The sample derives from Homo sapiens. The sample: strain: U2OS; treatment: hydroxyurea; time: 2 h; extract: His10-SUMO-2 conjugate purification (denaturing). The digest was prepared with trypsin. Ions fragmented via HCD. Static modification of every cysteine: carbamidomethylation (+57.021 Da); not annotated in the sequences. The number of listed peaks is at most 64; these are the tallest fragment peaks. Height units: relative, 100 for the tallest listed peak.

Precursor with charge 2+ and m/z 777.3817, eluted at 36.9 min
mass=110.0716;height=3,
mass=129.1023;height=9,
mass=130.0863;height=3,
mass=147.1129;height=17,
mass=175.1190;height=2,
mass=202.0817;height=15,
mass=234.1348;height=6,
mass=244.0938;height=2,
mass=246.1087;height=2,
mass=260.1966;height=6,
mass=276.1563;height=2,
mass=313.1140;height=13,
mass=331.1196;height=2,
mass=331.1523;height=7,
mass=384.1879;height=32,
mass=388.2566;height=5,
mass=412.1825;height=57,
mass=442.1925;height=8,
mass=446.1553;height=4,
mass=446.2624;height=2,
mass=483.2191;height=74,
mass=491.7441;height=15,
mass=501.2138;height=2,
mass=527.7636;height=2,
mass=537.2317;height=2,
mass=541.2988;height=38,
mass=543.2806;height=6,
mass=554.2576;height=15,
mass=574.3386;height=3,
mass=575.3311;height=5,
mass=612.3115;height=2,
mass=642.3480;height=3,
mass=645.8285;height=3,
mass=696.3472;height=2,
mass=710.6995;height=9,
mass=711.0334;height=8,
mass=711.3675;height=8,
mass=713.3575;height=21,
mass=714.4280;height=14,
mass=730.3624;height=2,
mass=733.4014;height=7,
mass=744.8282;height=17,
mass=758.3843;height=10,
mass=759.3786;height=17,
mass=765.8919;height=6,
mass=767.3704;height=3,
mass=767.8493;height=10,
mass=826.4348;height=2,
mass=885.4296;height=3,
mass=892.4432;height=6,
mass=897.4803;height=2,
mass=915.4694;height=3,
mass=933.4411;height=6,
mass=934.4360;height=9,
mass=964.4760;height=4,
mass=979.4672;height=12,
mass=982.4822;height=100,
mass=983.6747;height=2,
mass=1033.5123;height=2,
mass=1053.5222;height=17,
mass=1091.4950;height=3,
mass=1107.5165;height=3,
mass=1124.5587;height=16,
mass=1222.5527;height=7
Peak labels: {"129.1023": "y1-18", "130.0863": "y1-17", "147.1129": "y1", "202.0817": "internal-SN", "244.0938": "internal-GDA", "276.1563": "y2", "313.1140": "b3-18", "331.1196": "b3", "412.1825": "b4-18", "442.1925": "internal-PGDAT", "483.2191": "b5-18", "491.7441": "y10^2", "541.2988": "y5", "554.2576": "b6-18", "612.3115": "y13^2", "642.3480": "y6", "696.3472": "y7-17", "885.4296": "y9", "964.4760": "y10-18", "982.4822": "y10", "1053.5222": "y11", "1107.5165": "y12-17", "1124.5587": "y12"}
Candidate sequences: {"Q[+0.9840]SNVAAPGDATPPAEK": 0.85}
Error: +7.7 ppm
Organism: Homo sapiens
Measured neutral mass: 1552.749 Da
Order taken from the database: Q1-N3, G8-A10, P12-A14